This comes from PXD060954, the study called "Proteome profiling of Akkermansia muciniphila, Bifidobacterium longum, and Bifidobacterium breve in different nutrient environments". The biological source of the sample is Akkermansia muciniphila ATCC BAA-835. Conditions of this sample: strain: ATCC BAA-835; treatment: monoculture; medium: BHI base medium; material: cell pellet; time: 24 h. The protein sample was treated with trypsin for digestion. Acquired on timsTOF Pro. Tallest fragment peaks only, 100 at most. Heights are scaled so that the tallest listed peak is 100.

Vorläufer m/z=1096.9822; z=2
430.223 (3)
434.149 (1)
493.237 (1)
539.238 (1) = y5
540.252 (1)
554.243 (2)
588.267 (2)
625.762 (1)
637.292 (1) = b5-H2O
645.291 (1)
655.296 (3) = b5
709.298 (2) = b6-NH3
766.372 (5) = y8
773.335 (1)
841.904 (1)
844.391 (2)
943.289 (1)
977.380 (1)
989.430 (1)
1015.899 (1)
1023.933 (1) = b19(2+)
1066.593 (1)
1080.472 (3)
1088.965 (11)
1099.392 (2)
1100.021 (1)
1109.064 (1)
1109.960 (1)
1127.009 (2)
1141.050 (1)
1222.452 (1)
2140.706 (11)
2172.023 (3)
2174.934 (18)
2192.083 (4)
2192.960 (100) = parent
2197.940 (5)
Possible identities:
1. QQNHFAPDNPYN(deam)GGIGYGDK, probability 50%
Precursor neutral mass: 2191.950 Da